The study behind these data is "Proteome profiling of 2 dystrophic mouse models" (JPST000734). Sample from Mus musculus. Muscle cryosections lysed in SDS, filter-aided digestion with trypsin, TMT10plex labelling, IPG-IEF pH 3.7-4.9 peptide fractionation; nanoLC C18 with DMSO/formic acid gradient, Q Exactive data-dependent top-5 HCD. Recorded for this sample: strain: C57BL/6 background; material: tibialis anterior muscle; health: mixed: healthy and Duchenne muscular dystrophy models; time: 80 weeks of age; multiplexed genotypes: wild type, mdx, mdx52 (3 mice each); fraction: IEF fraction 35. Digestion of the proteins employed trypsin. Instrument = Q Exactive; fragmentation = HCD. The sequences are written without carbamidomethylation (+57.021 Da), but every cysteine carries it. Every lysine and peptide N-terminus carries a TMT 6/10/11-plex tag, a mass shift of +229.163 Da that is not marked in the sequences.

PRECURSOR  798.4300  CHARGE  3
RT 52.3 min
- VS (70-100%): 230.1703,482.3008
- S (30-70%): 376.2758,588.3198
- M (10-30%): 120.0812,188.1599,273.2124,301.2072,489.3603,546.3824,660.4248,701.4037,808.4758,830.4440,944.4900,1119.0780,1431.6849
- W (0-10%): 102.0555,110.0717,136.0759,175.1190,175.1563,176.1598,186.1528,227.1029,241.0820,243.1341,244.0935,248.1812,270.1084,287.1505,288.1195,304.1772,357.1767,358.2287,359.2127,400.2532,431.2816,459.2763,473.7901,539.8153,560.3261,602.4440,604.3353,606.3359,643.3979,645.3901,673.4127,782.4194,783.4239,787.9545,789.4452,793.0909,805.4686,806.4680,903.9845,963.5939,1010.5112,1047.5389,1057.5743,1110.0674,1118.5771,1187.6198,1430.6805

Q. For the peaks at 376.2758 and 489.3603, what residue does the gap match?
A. The gap amounts to 113.0845; the matching residue is leucine or isoleucine (L/I) at residue mass 113.0841.

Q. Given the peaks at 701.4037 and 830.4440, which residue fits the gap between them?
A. The distance between the peaks is 129.0403, which fits the residue mass of glutamate (E), 129.0426.

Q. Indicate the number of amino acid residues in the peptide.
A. Number of residues: 17.

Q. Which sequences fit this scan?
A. AGTQ(deam)IENIEEDFRNGLK, firm

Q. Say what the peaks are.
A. y1 at 376.2758 | y2 at 489.3603 | y3 at 546.3824 | y4 at 660.4248 | y6 at 963.5939 | y6^2+ at 482.3008 | y7^2+ at 539.8153 | y8^2+ at 604.3353 | y11^2+ at 782.4194 | b1 at 301.2072 | b2 at 358.2287 | b3 at 459.2763 | b4 at 588.3198 | b5 at 701.4037 | b6 at 830.4440 | b7 at 944.4900 | b8 at 1057.5743 | b11 at 1430.6805 | y4-NH3 at 643.3979 | y5-NH3^2+ at 400.2532 | y6-NH3^2+ at 473.7901 | a1 at 273.2124 | a3 at 431.2816 | a4 at 560.3261 | a5 at 673.4127 | internal Q(deam)I at 243.1341 | internal EN at 244.0935 | internal GTQ(deam)-H2O at 270.1084 | internal GTQ(deam) at 288.1195 | internal FR at 304.1772 | internal IEN at 357.1767 | imm(E) at 102.0555 | imm(F) at 120.0812 | cleaved tag at 230.1703 | b11 iso1 at 1431.6849

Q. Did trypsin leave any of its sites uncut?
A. 1 altogether: after R13.

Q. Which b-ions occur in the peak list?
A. b1, b2, b3, b4, b5, b6, b7, b8 and b11.

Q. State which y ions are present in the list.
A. y1, y2, y3, y4, y6, y7, y8 and y11.